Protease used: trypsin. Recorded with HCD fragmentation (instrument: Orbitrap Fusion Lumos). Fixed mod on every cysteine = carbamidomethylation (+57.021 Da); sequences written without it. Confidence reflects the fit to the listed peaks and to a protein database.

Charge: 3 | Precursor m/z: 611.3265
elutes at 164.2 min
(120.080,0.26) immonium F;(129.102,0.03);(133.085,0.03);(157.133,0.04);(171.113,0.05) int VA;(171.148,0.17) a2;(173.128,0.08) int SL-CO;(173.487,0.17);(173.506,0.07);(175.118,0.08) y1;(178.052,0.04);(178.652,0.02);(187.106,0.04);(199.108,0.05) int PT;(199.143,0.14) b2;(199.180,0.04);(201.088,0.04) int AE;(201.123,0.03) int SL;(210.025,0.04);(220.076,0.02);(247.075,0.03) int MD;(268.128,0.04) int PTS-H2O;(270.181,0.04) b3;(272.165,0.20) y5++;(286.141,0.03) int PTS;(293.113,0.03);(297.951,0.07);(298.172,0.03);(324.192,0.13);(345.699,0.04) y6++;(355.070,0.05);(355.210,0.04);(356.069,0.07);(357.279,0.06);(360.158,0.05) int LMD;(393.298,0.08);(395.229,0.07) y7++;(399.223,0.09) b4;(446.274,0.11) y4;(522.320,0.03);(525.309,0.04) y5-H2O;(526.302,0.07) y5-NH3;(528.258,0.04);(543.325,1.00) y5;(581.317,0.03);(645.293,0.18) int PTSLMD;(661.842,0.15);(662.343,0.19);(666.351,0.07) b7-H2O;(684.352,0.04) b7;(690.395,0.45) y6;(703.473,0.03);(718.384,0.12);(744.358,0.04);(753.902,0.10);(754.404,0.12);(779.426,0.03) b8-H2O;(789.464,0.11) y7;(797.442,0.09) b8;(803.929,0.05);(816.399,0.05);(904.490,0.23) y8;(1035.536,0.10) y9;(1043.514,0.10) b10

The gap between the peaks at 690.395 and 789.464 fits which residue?
gap=99.069; residue=valine (V); residue mass=99.068

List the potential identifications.
VVAEPTSLMDVFPTVAR - 0.99